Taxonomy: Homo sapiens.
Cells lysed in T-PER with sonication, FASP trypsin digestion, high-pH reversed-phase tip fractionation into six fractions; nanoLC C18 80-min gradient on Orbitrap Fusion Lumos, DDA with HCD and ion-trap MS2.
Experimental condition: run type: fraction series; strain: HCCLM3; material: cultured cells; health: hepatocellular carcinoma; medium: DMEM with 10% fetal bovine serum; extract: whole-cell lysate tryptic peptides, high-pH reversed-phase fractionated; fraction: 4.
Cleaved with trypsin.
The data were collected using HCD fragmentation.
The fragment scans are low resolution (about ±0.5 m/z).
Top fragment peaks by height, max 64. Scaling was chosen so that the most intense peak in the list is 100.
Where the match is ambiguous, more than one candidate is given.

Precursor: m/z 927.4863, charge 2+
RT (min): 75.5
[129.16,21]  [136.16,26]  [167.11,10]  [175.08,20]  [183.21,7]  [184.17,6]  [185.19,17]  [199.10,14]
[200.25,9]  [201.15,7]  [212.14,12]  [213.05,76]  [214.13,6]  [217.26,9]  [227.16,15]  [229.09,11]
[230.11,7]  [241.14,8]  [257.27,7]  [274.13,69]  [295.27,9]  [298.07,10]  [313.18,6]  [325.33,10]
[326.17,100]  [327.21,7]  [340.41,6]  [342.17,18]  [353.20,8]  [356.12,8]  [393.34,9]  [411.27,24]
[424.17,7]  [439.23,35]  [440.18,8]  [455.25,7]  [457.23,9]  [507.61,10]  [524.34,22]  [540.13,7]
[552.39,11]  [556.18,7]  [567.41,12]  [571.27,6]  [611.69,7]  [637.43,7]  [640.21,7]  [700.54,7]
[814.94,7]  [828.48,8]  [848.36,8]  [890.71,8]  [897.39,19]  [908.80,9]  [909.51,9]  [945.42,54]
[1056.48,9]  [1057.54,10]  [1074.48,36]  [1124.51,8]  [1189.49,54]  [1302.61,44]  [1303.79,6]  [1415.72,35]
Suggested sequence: PDLLLLDEPTNMLDVR
Confidence: firm, 99%
Close rivals: n/a
Modified residues: none | Monoisotopic mass: 1852.9605 Da | Precursor mass error: -1.3 ppm | Bond coverage: 10 of 15 | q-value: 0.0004 | Source protein: ATP-binding cassette sub-family F member 3 (ABCF3, Q9NUQ8) | Organism: Homo sapiens | Observed mass: 1852.958 Da
Labelled peaks:
175.08	y1
185.19	a2
213.05	b2
257.27	y2-17
274.13	y2
298.07	a3
326.17	b3
411.27	a4
439.23	b4
440.18	b4+i
524.34	a5
552.39	b5
637.43	a6
848.36	y7
909.51	b8
945.42	y8
1056.48	y9-18
1057.54	y9-17
1074.48	y9
1189.49	y10
1302.61	y11
1303.79	y11+i
1415.72	y12